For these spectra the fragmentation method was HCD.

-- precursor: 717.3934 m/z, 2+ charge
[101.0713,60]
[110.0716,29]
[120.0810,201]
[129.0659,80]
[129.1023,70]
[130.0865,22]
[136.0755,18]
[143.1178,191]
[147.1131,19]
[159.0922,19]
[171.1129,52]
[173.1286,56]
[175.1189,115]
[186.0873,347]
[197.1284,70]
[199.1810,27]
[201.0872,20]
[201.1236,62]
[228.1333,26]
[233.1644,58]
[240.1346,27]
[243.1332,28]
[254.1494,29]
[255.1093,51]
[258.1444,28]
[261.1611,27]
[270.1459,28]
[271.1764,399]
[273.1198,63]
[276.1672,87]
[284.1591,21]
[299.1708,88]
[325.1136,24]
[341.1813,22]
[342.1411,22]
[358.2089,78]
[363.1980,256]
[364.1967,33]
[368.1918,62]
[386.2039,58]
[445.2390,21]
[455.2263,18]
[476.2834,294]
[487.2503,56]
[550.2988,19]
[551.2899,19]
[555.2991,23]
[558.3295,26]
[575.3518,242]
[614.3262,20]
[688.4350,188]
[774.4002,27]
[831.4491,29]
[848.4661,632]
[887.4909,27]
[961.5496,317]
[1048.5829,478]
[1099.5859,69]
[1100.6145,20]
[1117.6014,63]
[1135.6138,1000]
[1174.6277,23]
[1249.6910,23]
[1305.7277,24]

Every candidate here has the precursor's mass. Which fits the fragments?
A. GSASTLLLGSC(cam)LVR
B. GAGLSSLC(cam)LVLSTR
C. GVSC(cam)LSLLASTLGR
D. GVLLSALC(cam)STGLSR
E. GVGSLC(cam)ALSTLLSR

Option B. Matched b and y ions: 2 for A, 15 for B, 1 for C, 1 for D and 1 for E.

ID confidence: firm, 99%
Explained peaks:
ion	m/z
a2	101.0713
b2	129.0659
internal GL-CO	143.1178
internal GL	171.1129
internal LS-CO	173.1286
y1	175.1189
b3	186.0873
internal LS	201.1236
internal GLS-H2O	240.1346
internal GLS	258.1444
a4	271.1764
y2	276.1672
b4	299.1708
a5	358.2089
y3	363.1980
b5-H2O	368.1918
b5	386.2039
b6-H2O	455.2263
y4	476.2834
y5-NH3	558.3295
y5	575.3518
y6	688.4350
y7	848.4661
y8	961.5496
y9	1048.5829
y10-H2O	1117.6014
y10	1135.6138
y12	1305.7277